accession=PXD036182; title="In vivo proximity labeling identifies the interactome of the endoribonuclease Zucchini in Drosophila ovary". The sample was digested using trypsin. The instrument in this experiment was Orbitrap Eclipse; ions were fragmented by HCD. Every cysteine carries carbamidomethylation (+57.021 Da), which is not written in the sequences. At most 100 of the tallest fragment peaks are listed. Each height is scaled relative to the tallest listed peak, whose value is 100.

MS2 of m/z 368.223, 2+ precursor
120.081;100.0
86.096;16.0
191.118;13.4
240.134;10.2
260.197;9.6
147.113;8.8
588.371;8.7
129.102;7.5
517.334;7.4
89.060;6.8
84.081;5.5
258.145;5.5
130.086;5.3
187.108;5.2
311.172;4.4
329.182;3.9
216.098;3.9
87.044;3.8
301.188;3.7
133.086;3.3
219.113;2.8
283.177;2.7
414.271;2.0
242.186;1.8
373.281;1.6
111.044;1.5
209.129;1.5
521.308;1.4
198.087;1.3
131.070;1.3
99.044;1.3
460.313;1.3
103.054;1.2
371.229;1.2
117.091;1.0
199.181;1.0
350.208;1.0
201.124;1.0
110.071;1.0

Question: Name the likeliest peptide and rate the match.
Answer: FAGSLLK (confidence 0.99)

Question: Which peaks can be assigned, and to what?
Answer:
imm(K-NH3)	84.081
imm(L/I)	86.096
imm(F)	120.081
y1-H2O	129.102
y1-NH3	130.086
y1	147.113
a2	191.118
internal-AGS-H2O	198.087
internal-SL	201.124
internal-AGS	216.098
b2	219.113
internal-GSL-H2O	240.134
y2-H2O	242.186
internal-GSL	258.145
y2	260.197
internal-AGSL	329.182
internal-GSLL	371.229
y3	373.281
y4	460.313
y5	517.334
y6	588.371

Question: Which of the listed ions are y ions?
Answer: y1, y2, y3, y4, y5 and y6.

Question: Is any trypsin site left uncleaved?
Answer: No missed cleavages.